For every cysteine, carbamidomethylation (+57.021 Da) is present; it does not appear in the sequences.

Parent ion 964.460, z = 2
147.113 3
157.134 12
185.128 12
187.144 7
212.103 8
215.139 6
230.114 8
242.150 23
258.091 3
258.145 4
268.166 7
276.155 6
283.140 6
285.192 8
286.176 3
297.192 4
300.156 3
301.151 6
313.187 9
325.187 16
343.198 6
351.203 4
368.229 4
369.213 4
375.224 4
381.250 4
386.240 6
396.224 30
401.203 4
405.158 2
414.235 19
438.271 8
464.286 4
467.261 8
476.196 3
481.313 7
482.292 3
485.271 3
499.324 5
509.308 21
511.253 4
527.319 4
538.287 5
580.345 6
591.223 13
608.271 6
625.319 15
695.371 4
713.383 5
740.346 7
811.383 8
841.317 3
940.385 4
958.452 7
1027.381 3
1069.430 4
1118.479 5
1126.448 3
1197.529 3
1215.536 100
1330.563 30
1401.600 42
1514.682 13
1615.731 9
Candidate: ALGATIADPCFADSYVEK
Confidence: high
PTMs: only the fixed ones
Chemical formula: C85H130N20O29S
Calculated monoisotopic mass: 1926.9033 Da
Intensity explained: 83%
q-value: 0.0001
From protein: Putative methyl-accepting chemotaxis protein sll0041 (sll0041, Q55445)
Residues: 555-572
Species: Synechocystis sp.
Observed mass: 1926.905 Da
Order not fixed by the main ion series: A1-L2
Peak annotations:
147.113 3 y1
157.134 12 a2
185.128 12 b2
187.144 7 int. TI-CO
212.103 8 int. GAT-H2O
215.139 6 int. TI
230.114 8 int. GAT
242.150 23 b3
258.091 3 int. PC
258.145 4 y2-H2O
268.166 7 int. ATI-H2O
276.155 6 y2
283.140 6 ?
285.192 8 a4
286.176 3 int. ATI
297.192 4 ?
300.156 3 int. IAD
301.151 6 ?
313.187 9 b4
325.187 16 ?
343.198 6 int. LGAT
351.203 4 ?
368.229 4 ?
369.213 4 ?
375.224 4 y3
381.250 4 ?
386.240 6 a5
396.224 30 b5-H2O
401.203 4 int. TIAD
405.158 2 int. PCF
414.235 19 b5
438.271 8 ?
464.286 4 ?
467.261 8 ?
476.196 3 int. PCFA
481.313 7 ?
482.292 3 ?
485.271 3 ?
499.324 5 a6
509.308 21 b6-H2O
511.253 4 ?
527.319 4 b6
538.287 5 y4
580.345 6 b7-H2O
591.223 13 int. PCFAD
608.271 6 y10^2
625.319 15 y5
695.371 4 b8-H2O
713.383 5 b8
740.346 7 y6
811.383 8 y7
841.317 3 ?
940.385 4 ?
958.452 7 y8
1027.381 3 ?
1069.430 4 ?
1118.479 5 y9
1126.448 3 ?
1197.529 3 y10-H2O
1215.536 100 y10
1330.563 30 y11
1401.600 42 y12
1514.682 13 y13
1615.731 9 y14

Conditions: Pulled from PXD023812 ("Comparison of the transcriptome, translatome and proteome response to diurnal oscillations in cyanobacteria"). Species sampled: Synechocystis sp. PCC 6803 substr. GT-I. The sample: strain: PCC 6803 substrain GT-I; material: cells; medium: BG-11; setting: turbidostat photobioreactor, artificial day-night light regime, 7% CO2. Digestion was done with trypsin. Mass spectrometer Q Exactive HF, fragmentation HCD.